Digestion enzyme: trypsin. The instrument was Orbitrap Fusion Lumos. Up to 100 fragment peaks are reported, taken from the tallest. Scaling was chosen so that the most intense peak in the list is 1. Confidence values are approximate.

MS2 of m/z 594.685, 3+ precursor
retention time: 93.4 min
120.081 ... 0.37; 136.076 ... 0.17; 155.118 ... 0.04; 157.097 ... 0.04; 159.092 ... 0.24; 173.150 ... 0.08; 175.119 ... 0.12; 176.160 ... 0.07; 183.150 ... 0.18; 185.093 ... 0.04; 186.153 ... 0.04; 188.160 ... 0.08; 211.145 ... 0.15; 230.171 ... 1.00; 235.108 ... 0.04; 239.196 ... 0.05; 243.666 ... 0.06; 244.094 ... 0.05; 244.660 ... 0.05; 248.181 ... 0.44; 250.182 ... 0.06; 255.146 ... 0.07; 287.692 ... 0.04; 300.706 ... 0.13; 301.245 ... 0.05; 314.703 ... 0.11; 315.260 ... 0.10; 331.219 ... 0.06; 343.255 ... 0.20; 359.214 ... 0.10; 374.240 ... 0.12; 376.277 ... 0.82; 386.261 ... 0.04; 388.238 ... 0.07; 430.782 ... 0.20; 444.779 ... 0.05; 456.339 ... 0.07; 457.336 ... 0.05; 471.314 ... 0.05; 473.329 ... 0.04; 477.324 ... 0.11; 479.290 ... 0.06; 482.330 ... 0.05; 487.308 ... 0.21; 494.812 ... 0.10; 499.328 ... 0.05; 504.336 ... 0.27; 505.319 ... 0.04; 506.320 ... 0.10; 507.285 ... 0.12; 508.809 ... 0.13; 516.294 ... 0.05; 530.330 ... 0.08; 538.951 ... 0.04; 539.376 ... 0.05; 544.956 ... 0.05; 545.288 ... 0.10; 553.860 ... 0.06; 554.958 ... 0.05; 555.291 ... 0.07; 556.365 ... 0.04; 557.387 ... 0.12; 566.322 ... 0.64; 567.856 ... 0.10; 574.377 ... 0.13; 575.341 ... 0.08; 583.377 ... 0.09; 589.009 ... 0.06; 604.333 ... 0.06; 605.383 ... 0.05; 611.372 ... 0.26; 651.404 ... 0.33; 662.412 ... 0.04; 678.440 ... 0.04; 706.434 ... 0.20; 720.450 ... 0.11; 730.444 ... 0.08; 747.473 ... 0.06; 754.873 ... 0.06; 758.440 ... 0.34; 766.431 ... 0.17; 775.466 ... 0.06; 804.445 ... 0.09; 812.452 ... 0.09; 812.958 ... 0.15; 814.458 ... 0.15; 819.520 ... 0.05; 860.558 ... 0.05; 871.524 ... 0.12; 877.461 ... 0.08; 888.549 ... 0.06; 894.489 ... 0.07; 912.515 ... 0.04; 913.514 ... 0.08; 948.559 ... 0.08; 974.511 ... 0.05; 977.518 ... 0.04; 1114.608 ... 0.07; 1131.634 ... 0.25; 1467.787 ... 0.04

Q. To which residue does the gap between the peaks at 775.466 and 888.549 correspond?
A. The observed gap, 113.083, agrees with the residue mass of leucine or isoleucine (L/I), 113.084.

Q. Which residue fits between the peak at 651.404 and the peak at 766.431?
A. Between the peaks lies a gap of 115.027, matching aspartate (D), for which the residue mass is 115.027.

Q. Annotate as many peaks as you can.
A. immonium F 120.081, cleaved tag 230.171, int QD 244.094, b2 2+ 250.182, b3 2+ 314.703, a1 315.260, b1 343.255, y1 376.277, b4 2+ 388.238, b5 2+ 444.779, b2-NH3 482.330, y2-NH3 487.308, y2 504.336, b6 2+ 508.809, b7 2+ 566.322, precursor-NH3 3+ 589.009, b3-NH3 611.372, y3 651.404, a4 747.473, b4-NH3 758.440, y4 766.431, b4 775.466, a5 860.558, b5-NH3 871.524, y5-NH3 877.461, b5 888.549, y5 894.489, b7-NH3 1114.608, b7 1131.634

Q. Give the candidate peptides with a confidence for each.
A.
1. [TMT6plex]-IREFIQDFQK[TMT6plex] (confident)

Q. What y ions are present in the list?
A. y1, y2, y3, y4 and y5.

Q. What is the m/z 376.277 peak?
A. The peak at m/z 376.277 is the ion y1, which here means the last residue (K), charge 1+.

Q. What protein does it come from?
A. GTPase-activating protein and VPS9 domain-containing protein 1 (Gapvd1, Q6PAR5), residues 1245 to 1254.